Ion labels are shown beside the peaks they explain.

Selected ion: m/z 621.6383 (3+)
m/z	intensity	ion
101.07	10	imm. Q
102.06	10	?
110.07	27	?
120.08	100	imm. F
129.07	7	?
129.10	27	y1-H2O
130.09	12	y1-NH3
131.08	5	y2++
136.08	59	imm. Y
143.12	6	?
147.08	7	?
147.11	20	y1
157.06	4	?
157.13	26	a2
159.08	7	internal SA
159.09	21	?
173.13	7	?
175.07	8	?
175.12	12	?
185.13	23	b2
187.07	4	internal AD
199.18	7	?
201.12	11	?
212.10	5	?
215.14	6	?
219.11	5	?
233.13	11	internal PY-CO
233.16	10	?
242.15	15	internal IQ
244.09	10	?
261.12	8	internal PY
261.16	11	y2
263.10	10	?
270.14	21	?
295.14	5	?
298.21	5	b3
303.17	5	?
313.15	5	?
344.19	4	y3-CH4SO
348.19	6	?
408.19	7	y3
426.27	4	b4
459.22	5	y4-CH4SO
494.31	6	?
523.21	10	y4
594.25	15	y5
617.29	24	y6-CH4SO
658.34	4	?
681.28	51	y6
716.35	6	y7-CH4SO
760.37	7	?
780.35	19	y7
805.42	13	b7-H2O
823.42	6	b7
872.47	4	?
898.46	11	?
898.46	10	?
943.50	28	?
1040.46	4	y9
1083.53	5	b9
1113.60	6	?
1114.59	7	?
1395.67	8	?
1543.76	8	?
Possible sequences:
1. ALIQYFSPYVSADM(+15.99)NK: high, 99%
Mods: oxidation on M14
Theoretical neutral mass: 1861.8920 Da
Explained intensity: 62%
Cleavages seen: 11 of 15
Protein match: COP9 signalosome complex subunit 1 isoform X1 (gps1, A0AC58IZP2)
Residues: 428-443
Order not fixed by the main ion series: A1-L2, Y5-S7, P8-Y9

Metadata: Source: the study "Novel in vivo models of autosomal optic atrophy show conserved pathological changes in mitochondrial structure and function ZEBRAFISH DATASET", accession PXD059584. Source species: Danio rerio. Conditions of this sample: material: larval heads. Proteins were subjected to digestion with trypsin. MS instrument: Q Exactive. Peaks come from MaxQuant's processed lists, in which most multiply charged fragments are given as 1+.